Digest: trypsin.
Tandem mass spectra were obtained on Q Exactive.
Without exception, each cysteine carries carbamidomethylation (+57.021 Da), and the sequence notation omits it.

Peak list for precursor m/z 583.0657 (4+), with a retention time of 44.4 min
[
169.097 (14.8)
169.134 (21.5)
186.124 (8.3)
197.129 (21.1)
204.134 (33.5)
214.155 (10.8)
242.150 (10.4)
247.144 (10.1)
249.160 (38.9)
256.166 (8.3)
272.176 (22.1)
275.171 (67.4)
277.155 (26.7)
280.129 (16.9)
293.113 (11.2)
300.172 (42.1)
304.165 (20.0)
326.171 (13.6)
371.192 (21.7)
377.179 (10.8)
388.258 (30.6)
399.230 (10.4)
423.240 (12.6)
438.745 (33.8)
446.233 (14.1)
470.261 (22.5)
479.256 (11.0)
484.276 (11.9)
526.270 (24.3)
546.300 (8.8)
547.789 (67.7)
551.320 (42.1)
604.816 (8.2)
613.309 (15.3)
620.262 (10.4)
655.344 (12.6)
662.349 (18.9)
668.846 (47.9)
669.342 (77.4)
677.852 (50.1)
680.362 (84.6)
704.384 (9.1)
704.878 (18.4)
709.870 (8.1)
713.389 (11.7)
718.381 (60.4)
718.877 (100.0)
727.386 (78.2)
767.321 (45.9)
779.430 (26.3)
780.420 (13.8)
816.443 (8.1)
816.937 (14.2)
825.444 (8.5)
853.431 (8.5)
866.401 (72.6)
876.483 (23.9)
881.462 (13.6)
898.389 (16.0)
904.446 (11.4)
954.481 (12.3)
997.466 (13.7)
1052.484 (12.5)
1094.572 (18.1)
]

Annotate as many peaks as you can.
169.13 -> internal VP-CO, 186.12 -> y2-H2O, 197.13 -> internal VP, 204.13 -> y2, 214.16 -> a2, 242.15 -> b2, 249.16 -> internal YI-CO, 275.17 -> y3, 277.16 -> internal YI, 293.11 -> internal EY, 326.17 -> internal EVP, 371.19 -> b3, 388.26 -> y4, 399.23 -> internal RIE, 438.75 -> y8++, 547.79 -> b9-H2O++, 551.32 -> y5, 604.82 -> b10-NH3++, 662.35 -> y6-H2O, 668.85 -> b11-H2O++, 669.34 -> b11-NH3++, 677.85 -> b11++, 680.36 -> y6, 718.38 -> b12-H2O++, 718.88 -> b12-NH3++, 727.39 -> b12++, 779.43 -> y7, 780.42 -> y7 isotope, 816.44 -> b14-H2O++, 816.94 -> b14-NH3++, 825.44 -> b14++, 876.48 -> y8, 881.46 -> b15-NH3++

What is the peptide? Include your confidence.
#1 QLEKDEVNRIEVPVEYIAGK (99%)

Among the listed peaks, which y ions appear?
y2, y3, y4, y5, y6, y7 and y8.

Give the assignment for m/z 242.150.
The ion at m/z 242.150 is b2, corresponding to the first 2 residues (QL), charge 1+.

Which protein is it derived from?
DNA-directed RNA polymerase subunit beta (rpoB, Q7N9A4), residues 276 to 295.